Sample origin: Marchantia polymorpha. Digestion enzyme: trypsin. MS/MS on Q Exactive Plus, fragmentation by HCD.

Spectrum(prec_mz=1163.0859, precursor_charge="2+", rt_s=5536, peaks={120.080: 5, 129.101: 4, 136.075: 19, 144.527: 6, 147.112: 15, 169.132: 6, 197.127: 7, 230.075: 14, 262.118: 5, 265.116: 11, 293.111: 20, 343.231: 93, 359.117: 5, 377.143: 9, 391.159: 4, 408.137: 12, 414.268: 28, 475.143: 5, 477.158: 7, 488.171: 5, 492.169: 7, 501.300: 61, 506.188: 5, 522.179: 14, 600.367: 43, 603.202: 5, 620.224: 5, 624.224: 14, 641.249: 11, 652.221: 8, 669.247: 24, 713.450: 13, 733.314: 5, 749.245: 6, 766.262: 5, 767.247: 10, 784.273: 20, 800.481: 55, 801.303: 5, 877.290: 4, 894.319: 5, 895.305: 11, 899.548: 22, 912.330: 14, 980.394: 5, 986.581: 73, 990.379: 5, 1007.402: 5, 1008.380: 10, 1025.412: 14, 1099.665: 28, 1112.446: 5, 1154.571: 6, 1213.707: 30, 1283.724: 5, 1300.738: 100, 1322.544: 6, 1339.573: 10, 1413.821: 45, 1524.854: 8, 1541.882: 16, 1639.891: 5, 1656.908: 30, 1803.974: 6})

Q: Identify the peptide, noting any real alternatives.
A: YEDNFDQLSNLSVSIVSAPVK [99%]

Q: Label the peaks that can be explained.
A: 1300.738 y13, 343.231 y3, 986.581 y10, 501.300 y5, 800.481 y8, 1413.821 y14, 600.367 y6, 1213.707 y12, 1656.908 y16, 1099.665 y11, 414.268 y4, 669.247 b5, 899.548 y9, 784.273 b6, 293.111 b2, 136.075 imm. Y, 1541.882 y15, 147.112 y1, 230.075 internal DN, 912.330 b7, 522.179 b4, 1025.412 b8, 713.450 y7, 408.137 b3, 895.305 b7-17, 265.116 a2, 641.249 a5, 1008.380 b8-17, 1339.573 b11, 767.247 b6-17, 377.143 internal DNF, 652.221 b5-17, 1524.854 y15-17, 492.169 internal DNFD, 197.127 internal PV, 1322.544 b11-17, 1803.974 y17, 1154.571 parent-17^2, 169.132 internal PV-28, 506.188 internal EDNF, 120.080 imm. F, 262.118 internal NF, 359.117 internal EDN, 1007.402 b8-18, 1112.446 b9, 894.319 b7-18, 1639.891 y16-17, 766.262 b6-18, 129.101 y1-18, 391.159 internal FDQ

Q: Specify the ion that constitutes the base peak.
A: m/z 1300.738 is identified as y13, representing the last 13 residues (SNLSVSIVSAPVK), charge 1+.